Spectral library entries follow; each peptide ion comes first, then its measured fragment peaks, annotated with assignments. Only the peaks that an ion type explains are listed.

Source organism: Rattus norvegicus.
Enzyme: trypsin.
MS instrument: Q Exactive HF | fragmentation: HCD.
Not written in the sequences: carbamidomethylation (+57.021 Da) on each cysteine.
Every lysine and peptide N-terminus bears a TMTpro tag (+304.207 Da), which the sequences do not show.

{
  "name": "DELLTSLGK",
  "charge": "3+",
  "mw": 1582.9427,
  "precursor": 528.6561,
  "peak_list": [[161.092,3,"internal-TS-28"],[171.077,8,"internal-TS-18"],[173.129,15,"internal-SL-28"],[189.087,3,"internal-TS"],[197.129,6,"internal-LT-18"],[201.124,3,"internal-SL"],[215.139,2,"internal-LT"],[305.215,12,"tag ion"],[420.242,21,"b1"],[451.320,18,"y1"],[508.342,83,"y2"],[521.290,10,"a2"],[549.284,77,"b2"],[621.426,9,"y3"],[634.374,17,"a3"],[644.358,3,"b3-18"],[662.369,100,"b3"],[708.458,7,"y4"],[747.457,3,"a4"],[775.453,17,"b4"],[809.506,2,"y5"],[858.490,7,"b5-18"],[876.500,1,"b5"],[945.522,5,"b6-18"]]
}
How sure: very high

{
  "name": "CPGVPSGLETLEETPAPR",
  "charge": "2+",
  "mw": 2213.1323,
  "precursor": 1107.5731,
  "peak_list": [[155.082,10,"internal-PG"],[175.119,4,"y1"],[224.103,4,"internal-PSG-18"],[242.114,5,"internal-PSG"],[254.150,3,"internal-PGV"],[255.145,24,"y2-17"],[272.171,9,"y2"],[305.214,17,"tag ion"],[326.182,2,"y3-17"],[355.198,5,"internal-PSGL"],[423.235,5,"y4-17"],[437.250,53,"a1"],[438.235,2,"internal-PGVPS"],[440.262,20,"y4"],[465.245,100,"b1"],[484.240,8,"internal-PSGLE"],[523.298,2,"y5-18"],[541.310,26,"y5"],[585.288,4,"internal-PSGLET"],[591.325,5,"a3"],[619.319,51,"b3"],[652.340,4,"y6-18"],[670.352,14,"y6"],[690.393,40,"a4"],[718.388,36,"b4"],[799.392,5,"y7"],[912.479,4,"y8"],[1013.527,13,"y9"],[1142.566,5,"y10"],[1255.650,3,"y11"],[1312.671,6,"y12"],[1399.702,3,"y13"],[1478.750,4,"y14-18"],[1496.759,41,"y14"],[1749.902,25,"y17"]]
}
How sure: very high

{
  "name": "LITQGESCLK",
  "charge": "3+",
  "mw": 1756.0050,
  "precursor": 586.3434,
  "peak_list": [[159.077,4,"internal-GE-28"],[169.061,5,"internal-GE-18"],[186.088,4,"internal-QG"],[187.072,10,"internal-GE"],[212.103,4,"internal-TQ-18"],[230.114,7,"internal-TQ"],[248.070,7,"internal-SC"],[287.135,4,"internal-TQG"],[305.215,37,"tag ion"],[390.304,17,"a1"],[418.299,85,"b1"],[451.320,100,"y1"],[503.388,6,"a2"],[531.383,60,"b2"],[564.405,46,"y2"],[614.420,17,"b3-18"],[632.433,19,"b3"],[724.436,8,"y3"],[742.479,4,"b4-18"],[760.489,10,"b4"],[811.468,6,"y4"],[817.511,10,"b5"],[946.552,5,"b6"]]
}
How sure: very high

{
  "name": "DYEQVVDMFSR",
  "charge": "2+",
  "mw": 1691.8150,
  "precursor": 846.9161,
  "peak_list": [[120.081,86,"imm F"],[136.076,82,"imm Y"],[158.093,15,"y1-17"],[175.119,57,"y1"],[245.125,12,"y2-17"],[305.214,89,"tag ion"],[420.241,37,"b1"],[540.260,100,"y4"],[583.305,11,"b2"],[712.346,13,"b3"],[840.405,17,"b4"]]
}
How sure: very high

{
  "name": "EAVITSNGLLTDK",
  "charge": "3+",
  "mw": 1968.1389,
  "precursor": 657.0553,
  "peak_list": [[172.072,7,"internal-NG"],[197.129,5,"internal-IT-18"],[202.082,6,"internal-SN"],[215.139,7,"internal-IT"],[259.104,10,"internal-SNG"],[305.214,24,"tag ion"],[360.151,9,"internal-TSNG"],[434.257,16,"b1"],[451.320,51,"y1"],[477.300,4,"a2"],[505.295,44,"b2"],[566.347,25,"y2"],[576.368,11,"a3"],[604.363,100,"b3"],[667.395,37,"y3"],[717.447,49,"b4"],[780.479,12,"y4"],[800.484,7,"b5-18"],[818.495,12,"b5"],[1076.592,9,"b8"]]
}
How sure: very high

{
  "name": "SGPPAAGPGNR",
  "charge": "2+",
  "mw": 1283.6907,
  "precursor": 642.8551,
  "peak_list": [[158.093,24,"y1-17"],[175.119,100,"y1"],[212.103,12,"internal-GPG"],[266.150,15,"internal-PPA"],[269.125,22,"internal-PGN"],[272.136,19,"y2-17"],[286.151,13,"y6(2+)"],[305.215,47,"tag ion"],[323.172,18,"internal-GPPA"],[326.146,12,"internal-GPGN"],[337.187,15,"internal-PPAA"],[364.252,22,"a1"],[392.247,68,"b1"],[394.209,34,"internal-PPAAG"],[426.210,56,"y4-17"],[443.237,41,"y4"],[449.269,66,"b2"],[483.231,45,"y5-17"],[500.258,35,"y5"],[546.321,21,"b3"],[554.270,19,"y6-17"],[571.295,21,"y6"],[686.416,17,"a5"],[714.411,42,"b5"],[739.385,16,"y8"],[785.449,29,"b6"],[819.411,26,"y9-17"],[836.439,47,"y9"],[842.471,29,"b7"],[876.435,21,"y10-17"],[893.460,52,"y10"]]
}
How sure: very high